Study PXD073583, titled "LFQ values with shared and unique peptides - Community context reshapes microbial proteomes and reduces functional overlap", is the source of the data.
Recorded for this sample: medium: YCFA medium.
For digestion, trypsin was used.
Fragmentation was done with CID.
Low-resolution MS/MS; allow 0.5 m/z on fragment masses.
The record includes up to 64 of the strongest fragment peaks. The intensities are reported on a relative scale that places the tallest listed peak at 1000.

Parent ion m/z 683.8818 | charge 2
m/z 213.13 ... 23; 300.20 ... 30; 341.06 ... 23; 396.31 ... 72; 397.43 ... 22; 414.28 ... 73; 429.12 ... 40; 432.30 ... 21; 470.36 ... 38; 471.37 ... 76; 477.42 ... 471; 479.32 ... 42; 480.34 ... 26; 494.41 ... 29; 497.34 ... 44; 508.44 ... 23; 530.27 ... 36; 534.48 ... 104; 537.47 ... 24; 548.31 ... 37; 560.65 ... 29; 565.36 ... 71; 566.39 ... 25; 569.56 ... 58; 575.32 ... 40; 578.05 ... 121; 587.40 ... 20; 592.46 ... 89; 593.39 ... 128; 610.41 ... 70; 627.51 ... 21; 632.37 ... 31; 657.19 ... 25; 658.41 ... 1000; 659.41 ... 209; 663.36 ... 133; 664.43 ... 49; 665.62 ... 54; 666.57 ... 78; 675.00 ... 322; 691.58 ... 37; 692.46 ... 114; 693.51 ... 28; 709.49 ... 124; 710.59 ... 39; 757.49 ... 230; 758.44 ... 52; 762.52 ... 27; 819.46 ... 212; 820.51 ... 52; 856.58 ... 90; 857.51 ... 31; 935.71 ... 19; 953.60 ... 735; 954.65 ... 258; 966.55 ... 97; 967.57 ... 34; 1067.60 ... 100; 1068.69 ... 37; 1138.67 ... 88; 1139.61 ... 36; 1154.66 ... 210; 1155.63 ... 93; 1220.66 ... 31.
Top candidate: LVSNPVVPEEGVK - near certain
Chemical formula: C61H103N15O20
Theoretical neutral mass: 1365.7504 Da
Mass error: -1.0 ppm
Matched intensity: 75%
Annotated peaks:
m/z 213.13 ... 23 "b2"; 300.20 ... 30 "b3"; 341.06 ... 23 "unknown"; 396.31 ... 72 "b4-H2O"; 397.43 ... 22 "b4-H2O 13C"; 414.28 ... 73 "unknown"; 429.12 ... 40 "unknown"; 432.30 ... 21 "y4"; 470.36 ... 38 "unknown"; 471.37 ... 76 "unknown"; 477.42 ... 471 "y9^2+"; 479.32 ... 42 "unknown"; 480.34 ... 26 "unknown"; 494.41 ... 29 "b5-NH3"; 497.34 ... 44 "unknown"; 508.44 ... 23 "unknown"; 530.27 ... 36 "unknown"; 534.48 ... 104 "y10^2+"; 537.47 ... 24 "unknown"; 548.31 ... 37 "unknown"; 560.65 ... 29 "unknown"; 565.36 ... 71 "unknown"; 566.39 ... 25 "unknown"; 569.56 ... 58 "unknown"; 575.32 ... 40 "unknown"; 578.05 ... 121 "y11^2+"; 587.40 ... 20 "unknown"; 592.46 ... 89 "b6-H2O"; 593.39 ... 128 "b6-NH3"; 610.41 ... 70 "b6"; 627.51 ... 21 "y12^2+"; 632.37 ... 31 "unknown"; 657.19 ... 25 "unknown"; 658.41 ... 1000 "y6"; 659.41 ... 209 "y6 13C"; 663.36 ... 133 "unknown"; 664.43 ... 49 "unknown"; 665.62 ... 54 "unknown"; 666.57 ... 78 "unknown"; 675.00 ... 322 "p-H2O^2+"; 691.58 ... 37 "b7-H2O"; 692.46 ... 114 "b7-NH3"; 693.51 ... 28 "b7-NH3 13C"; 709.49 ... 124 "b7"; 710.59 ... 39 "b7 13C"; 757.49 ... 230 "y7"; 758.44 ... 52 "y7 13C"; 762.52 ... 27 "unknown"; 819.46 ... 212 "unknown"; 820.51 ... 52 "unknown"; 856.58 ... 90 "y8"; 857.51 ... 31 "y8 13C"; 935.71 ... 19 "unknown"; 953.60 ... 735 "y9"; 954.65 ... 258 "y9 13C"; 966.55 ... 97 "unknown"; 967.57 ... 34 "unknown"; 1067.60 ... 100 "y10"; 1068.69 ... 37 "y10 13C"; 1138.67 ... 88 "unknown"; 1139.61 ... 36 "unknown"; 1154.66 ... 210 "y11"; 1155.63 ... 93 "y11 13C"; 1220.66 ... 31 "b12".